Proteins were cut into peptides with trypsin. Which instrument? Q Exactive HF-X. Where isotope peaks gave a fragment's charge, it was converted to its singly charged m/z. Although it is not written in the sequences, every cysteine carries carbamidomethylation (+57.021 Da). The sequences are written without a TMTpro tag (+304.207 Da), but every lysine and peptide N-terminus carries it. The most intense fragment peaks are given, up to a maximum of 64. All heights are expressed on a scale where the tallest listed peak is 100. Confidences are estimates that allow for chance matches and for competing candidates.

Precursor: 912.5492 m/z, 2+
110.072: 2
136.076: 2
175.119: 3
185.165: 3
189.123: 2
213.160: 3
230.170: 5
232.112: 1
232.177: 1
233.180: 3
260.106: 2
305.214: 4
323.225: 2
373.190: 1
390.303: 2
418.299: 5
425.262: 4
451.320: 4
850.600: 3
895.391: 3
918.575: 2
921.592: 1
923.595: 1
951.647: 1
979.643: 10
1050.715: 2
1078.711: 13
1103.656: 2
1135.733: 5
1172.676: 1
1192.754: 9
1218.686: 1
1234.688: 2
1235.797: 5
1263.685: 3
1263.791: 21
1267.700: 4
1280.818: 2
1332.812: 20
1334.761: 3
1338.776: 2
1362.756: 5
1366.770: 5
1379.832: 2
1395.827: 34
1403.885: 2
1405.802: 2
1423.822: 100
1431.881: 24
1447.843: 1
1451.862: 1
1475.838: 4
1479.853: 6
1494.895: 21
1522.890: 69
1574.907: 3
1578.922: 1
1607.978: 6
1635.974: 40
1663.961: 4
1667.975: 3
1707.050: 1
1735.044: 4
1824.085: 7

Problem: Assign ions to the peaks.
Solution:
- y2 +VA, 189.123
- b1 +I, 418.299
- b2 +K, 850.600
- b3 +E, 979.643
- b4 +V, 1078.711
- b5 +G, 1135.733
- b6 +G, 1192.754
- b7 +A, 1263.791
- b8 +C, 1423.822
- b9 +V, 1522.890
- b10 +L, 1635.974
- b11 +V, 1735.044
- b8-H2O, 1405.802
- a1, 390.303
- a3, 951.647
- a4, 1050.715
- a7, 1235.797
- a8, 1395.827
- a9, 1494.895
- a10, 1607.978
- a11, 1707.050
- precursor, 1824.085
- internal VL-CO, 185.165
- internal VL, 213.160
- internal CV-CO, 232.112
- internal CV, 260.106
- internal CVL, 373.190
- tag ion, 305.214

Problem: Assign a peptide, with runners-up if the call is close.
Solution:
- IKEVGGACVLVA, probability 0.99

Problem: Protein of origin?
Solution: Large ribosomal subunit protein uL15 (RPL27A, A0A9F2Q2V8), residues 137 to 148.

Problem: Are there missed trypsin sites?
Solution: 1, located after K2.